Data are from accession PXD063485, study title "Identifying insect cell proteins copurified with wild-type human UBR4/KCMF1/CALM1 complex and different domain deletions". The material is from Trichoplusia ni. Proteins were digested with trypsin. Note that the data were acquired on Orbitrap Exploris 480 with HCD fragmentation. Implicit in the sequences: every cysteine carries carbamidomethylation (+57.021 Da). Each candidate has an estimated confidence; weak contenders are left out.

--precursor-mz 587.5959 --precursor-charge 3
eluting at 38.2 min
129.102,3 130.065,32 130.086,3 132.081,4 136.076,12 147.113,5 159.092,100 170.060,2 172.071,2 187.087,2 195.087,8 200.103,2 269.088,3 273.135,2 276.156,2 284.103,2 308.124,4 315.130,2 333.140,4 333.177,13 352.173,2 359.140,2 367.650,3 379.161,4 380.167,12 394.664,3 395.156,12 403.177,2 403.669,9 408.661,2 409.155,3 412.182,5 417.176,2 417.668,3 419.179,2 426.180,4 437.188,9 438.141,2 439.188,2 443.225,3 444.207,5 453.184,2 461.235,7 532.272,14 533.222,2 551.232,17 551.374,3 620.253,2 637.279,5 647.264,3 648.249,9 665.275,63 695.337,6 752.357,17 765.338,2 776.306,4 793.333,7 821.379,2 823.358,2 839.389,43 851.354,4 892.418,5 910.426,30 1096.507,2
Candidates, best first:
  HGGGAGNNWASGYAQGEK | 0.99
PTMs: none
Elemental formula: C74H105N25O26
Monoisotopic mass: 1759.7663 Da
Explained intensity: 80%
Taxon: Trichoplusia ni
Precursor neutral mass: 1759.766 Da
Interpreted peaks:
- imm. W, 159.09
- b8+, 665.28
- y8+, 839.39
- y9+, 910.43
- b7+, 551.23
- y7+, 752.36
- y5+, 532.27
- y3+, 333.18
- imm. Y, 136.08
- b5+, 380.17
- b6+, 437.19
- b8-NH3+, 648.25
- b2+, 195.09
- y4+, 461.24
- y6+, 695.34
- y4-NH3+, 444.21
- y9-H2O+, 892.42
- y1+, 147.11
- a8+, 637.28
- b8++, 333.14
- int ASGY, 379.16
- int SGY, 308.12
- b9++, 426.18
- b9+, 851.35
- b8-H2O+, 647.26
- y1-H2O+, 129.10
- b9-NH3++, 417.67
- y4-H2O+, 443.23
- y1-NH3+, 130.09
- a5+, 352.17
- a9+, 823.36
- b7-H2O+, 533.22
- y10+, 1096.51
- y8-H2O+, 821.38
- int QGE, 315.13
- b6-H2O+, 419.18
- int AQ, 200.10
- y2+, 276.16
- b10-NH3++, 453.18
- b9-H2O++, 417.18
- int GN, 172.07